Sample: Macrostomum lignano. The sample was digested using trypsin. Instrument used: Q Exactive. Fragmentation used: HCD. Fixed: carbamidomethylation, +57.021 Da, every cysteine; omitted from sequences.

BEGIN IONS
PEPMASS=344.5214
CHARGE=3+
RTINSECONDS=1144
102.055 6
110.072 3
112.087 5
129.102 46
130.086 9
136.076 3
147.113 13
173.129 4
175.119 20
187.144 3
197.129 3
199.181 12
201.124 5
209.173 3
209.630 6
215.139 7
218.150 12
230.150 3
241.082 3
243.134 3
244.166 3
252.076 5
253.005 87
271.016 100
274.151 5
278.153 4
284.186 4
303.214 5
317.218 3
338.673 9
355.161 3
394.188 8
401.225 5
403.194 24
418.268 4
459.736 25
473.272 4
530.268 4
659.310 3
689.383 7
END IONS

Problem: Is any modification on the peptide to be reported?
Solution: None to report.

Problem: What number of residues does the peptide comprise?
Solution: Residues: 8.

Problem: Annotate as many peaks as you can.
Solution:
175.12  y1 +R
209.63  y3²⁺ +SR
274.15  y4²⁺ +E
338.67  y5²⁺ +E
403.19  y6²⁺ +E
459.74  y7²⁺ +L
401.23  y3-NH3
530.27  y4-NH3
659.31  y5-NH3
394.19  y6-H2O²⁺
199.18  a2
102.06  immonium E
112.09  immonium R-NH3

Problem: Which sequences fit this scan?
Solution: LLEEESRR - very high

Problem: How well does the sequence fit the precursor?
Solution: Computed m/z 344.5209, giving +1.6 ppm error.

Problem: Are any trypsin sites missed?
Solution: Number missed: 1, directly after R7.

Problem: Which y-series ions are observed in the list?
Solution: y1, y3, y4, y5, y6 and y7.

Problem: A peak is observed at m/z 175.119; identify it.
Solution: At m/z 175.119 the ion is y1, which denotes the last residue (R), charge 1+.